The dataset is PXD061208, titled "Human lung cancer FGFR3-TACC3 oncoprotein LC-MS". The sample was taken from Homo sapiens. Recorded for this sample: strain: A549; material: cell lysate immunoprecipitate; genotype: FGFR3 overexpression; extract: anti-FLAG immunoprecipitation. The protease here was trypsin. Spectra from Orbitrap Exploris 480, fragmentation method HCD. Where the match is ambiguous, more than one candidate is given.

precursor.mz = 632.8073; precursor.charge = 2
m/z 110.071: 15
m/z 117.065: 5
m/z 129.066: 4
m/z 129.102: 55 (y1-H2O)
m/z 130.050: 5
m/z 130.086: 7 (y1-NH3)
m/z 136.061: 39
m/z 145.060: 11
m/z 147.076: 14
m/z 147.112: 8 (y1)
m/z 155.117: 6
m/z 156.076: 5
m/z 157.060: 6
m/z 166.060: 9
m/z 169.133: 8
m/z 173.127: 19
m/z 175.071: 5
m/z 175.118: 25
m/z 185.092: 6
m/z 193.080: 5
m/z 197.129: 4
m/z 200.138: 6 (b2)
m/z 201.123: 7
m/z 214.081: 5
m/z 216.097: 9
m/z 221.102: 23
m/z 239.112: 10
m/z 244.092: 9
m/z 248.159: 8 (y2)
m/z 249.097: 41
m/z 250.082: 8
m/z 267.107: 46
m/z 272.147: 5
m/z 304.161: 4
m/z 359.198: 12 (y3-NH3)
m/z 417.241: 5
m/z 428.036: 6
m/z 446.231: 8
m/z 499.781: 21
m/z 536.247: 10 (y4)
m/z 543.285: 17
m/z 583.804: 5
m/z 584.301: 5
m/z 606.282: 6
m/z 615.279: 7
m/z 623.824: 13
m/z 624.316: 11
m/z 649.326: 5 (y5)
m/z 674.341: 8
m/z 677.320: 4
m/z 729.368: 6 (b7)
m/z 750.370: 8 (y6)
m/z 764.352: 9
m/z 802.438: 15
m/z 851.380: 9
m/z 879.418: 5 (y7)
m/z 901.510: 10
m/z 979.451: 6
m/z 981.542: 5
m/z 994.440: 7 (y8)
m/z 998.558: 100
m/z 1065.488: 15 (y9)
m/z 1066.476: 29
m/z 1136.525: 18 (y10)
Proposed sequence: KAADETLC[Carbamidomethyl]QTK
Confidence: very likely
Modified residues: carbamidomethylation on C8; Formula: C51H89N15O20S; Theoretical neutral mass: 1263.6129 Da; Precursor mass error: -10.2 ppm; Matched intensity: 20%; Bonds covered: 9 of 10; Protein: DNA ligase 3 (LIG3, P49916); Position in protein: 922-932